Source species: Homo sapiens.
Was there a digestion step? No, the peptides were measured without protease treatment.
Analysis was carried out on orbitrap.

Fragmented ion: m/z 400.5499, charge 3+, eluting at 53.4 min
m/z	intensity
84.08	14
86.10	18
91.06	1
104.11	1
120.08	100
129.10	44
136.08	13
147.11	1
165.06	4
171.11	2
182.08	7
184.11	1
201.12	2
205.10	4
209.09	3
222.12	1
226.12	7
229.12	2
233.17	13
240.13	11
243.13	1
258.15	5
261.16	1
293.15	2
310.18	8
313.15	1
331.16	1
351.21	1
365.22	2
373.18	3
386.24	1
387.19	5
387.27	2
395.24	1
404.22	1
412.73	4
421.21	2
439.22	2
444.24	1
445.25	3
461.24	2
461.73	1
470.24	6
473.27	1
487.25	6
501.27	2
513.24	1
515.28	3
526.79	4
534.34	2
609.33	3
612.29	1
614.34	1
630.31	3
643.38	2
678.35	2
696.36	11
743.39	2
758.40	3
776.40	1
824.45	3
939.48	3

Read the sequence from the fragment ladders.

Precursor m/z 400.5499 at 3+ works out to 1198.628 Da neutral mass.

Series: y; read from: C-terminus; start: water plus a proton (19.018):
y1 182.08: +163.06 = Y
y2 310.18: +128.10 = K
y3 439.22: +129.04 = E
y5 609.33: +170.11 = perhaps A + V, or G + L/I (order unknown)
y6 696.36: +87.03 = S
y7 824.45: +128.09 = K
y8 939.48: +115.03 = D
From the last y ion to the whole peptide (MH+): 260.16 = perhaps F + L/I (order unknown)

Reading, N- to C-terminus: [260.16 Da]DKS[170.11 Da]EKY (unresolved stretches are given as masses).

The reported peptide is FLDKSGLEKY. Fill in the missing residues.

260.16 Da is FL, whose residues add up to 260.152.
170.11 Da is GL, whose residues add up to 170.106.
Peptide mass: 1198.623 Da (calculated).

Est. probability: 0.99
Labelled peaks: 120.08 (imm. F) | 86.10 (imm. L/I) | 84.08 (imm. K-NH3) | 233.17 (a2) | 136.08 (imm. Y) | 696.36 (y6) | 240.13 (EK-H2O internal) | 310.18 (y2) | 182.08 (y1) | 487.25 (b4-NH3) | 470.24 (y8++) | 387.19 (SGLE internal) | 258.15 (EK internal) | 412.73 (y7++) | 526.79 (y9++) | 609.33 (y5) | 939.48 (y8) | 824.45 (y7) | 439.22 (y3) | 461.24 (y8-H2O++) | 201.12 (LD-CO internal) | 421.21 (y3-H2O) | 678.35 (y6-H2O) | 501.27 (b9-NH3++) | 171.11 (GL internal) | 293.15 (y2-NH3) | 229.12 (LD internal) | 461.73 (y8-NH3++) | 261.16 (b2) | 404.22 (y7-NH3++) | 331.16 (DKS internal) | 313.15 (DKS-H2O internal) | 243.13 (LE internal)